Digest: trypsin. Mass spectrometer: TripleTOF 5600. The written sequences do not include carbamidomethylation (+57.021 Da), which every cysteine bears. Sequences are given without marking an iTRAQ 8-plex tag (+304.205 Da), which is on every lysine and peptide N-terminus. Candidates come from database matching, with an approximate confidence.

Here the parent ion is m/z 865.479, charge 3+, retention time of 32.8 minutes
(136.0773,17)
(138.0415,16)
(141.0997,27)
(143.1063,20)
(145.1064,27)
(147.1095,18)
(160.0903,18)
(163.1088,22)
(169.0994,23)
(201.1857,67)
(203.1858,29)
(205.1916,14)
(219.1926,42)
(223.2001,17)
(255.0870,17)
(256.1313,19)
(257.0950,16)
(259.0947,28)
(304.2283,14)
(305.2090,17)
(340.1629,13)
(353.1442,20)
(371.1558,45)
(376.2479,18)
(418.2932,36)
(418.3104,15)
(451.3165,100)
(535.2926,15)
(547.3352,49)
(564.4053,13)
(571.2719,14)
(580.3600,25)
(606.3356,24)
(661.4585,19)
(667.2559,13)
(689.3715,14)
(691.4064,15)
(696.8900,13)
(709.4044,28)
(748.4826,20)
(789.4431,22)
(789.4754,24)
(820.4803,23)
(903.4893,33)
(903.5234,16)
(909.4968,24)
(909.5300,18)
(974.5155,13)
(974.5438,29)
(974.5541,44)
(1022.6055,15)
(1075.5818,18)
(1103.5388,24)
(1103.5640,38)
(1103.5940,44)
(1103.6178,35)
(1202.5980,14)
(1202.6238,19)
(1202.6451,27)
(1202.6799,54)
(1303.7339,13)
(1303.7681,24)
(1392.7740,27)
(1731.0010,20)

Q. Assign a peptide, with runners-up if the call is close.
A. LELENAEVPASDLSLEEK, 0.99

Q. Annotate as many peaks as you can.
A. y1 451.3165; y2 580.3600; y3 709.4044; y5 909.5300; y6 1022.6055; y10 1392.7740; y10 2+ 696.8900; y14 2+ 903.4893; b1 418.2932; b2 547.3352; b4 789.4754; b5 903.5234; b6 974.5438; b7 1103.5940; b8 1202.6451; y3-H2O 691.4064; internal PAS 256.1313; internal PASD 371.1558; internal PASDLS 571.2719

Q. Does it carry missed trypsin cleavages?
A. No missed cleavages.

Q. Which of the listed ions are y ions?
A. y1, y2, y3, y5, y6, y10 and y14.

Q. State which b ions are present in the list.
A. b1, b2, b4, b5, b6, b7 and b8.